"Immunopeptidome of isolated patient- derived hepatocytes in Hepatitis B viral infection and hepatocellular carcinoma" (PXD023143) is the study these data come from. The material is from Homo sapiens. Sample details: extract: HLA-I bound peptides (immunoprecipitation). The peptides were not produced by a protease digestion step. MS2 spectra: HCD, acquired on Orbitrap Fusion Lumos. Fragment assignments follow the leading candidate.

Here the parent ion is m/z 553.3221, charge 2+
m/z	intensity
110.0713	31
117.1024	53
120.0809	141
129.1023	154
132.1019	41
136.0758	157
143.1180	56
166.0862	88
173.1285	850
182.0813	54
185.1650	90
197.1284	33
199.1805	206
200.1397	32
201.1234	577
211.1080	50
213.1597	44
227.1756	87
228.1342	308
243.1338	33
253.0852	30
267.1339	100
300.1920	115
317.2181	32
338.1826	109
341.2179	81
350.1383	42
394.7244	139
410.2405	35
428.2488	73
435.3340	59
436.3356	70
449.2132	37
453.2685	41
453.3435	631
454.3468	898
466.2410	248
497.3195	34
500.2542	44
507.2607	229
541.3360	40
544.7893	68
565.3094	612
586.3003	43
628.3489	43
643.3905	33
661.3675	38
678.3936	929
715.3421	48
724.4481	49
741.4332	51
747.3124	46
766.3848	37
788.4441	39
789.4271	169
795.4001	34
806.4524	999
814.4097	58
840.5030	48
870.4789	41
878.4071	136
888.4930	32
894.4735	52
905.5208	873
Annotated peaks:
- immonium Y, 136.0758
- a2, 173.1285
- y1, 182.0813
- int. IV-28, 185.1650
- int. VQ-28, 200.1397
- b2, 201.1234
- int. IV, 213.1597
- int. VQ, 228.1342
- b3, 300.1920
- y2, 338.1826
- int. IVQ, 341.2179
- b4-18, 410.2405
- b4, 428.2488
- y3-17, 449.2132
- y7^2, 453.2685
- y3, 466.2410
- int. LVQR, 497.3195
- b5, 541.3360
- y4, 565.3094
- y5-17, 661.3675
- y5, 678.3936
- y6-17, 789.4271
- y6, 806.4524
- y7-17, 888.4930
- y7, 905.5208
First choice: SIVQLVQRY - confident
PTMs: none
Chemical formula: C50H84N14O14
Monoisotopic mass: 1104.6291 Da
Error: +0.5 ppm
Cleavages seen: 7 of 8
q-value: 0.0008
Order not shown by the fragments: S1-I2